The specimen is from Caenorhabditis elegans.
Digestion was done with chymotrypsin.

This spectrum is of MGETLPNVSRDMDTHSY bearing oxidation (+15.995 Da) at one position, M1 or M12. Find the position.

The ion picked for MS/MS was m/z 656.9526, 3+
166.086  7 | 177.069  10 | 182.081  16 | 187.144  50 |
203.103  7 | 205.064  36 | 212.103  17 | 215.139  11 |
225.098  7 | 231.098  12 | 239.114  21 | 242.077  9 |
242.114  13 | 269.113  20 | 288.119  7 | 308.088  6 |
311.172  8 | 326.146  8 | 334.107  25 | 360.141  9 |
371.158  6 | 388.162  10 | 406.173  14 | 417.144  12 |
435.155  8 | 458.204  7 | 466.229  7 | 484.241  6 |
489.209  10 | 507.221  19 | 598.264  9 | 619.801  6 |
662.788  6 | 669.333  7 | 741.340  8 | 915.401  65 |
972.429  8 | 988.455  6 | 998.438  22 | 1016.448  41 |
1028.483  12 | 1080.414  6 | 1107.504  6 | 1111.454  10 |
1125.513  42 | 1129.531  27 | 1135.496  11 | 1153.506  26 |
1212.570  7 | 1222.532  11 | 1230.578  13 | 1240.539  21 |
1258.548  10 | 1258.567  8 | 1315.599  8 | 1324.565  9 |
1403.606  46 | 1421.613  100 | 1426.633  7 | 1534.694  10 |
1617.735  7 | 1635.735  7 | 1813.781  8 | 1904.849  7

M1 fits b2 at 205.064, b3 at 334.107 and y12 at 1421.613; the alternative, M12, fails to. The modification is placed on M1, which gives M[Oxidation]GETLPNVSRDMDTHSY.

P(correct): 99%
Peaks accounted for:
177.069	a2
182.081	y1
205.064	b2
269.113	y2
288.119	internal-GET
311.172	internal-PNV
326.146	internal-THS
334.107	b3
371.158	b4-CH4SO
388.162	y3-H2O
406.173	y3
417.144	b4-H2O
435.155	b4
484.241	b5-CH4SO
489.209	y4-H2O
507.221	y4
662.788	y11++
669.333	internal-PNVSRD
1111.454	y9
1324.565	y11
1403.606	y12-H2O
1421.613	y12
1534.694	y13
1617.735	y14-H2O
1635.735	y14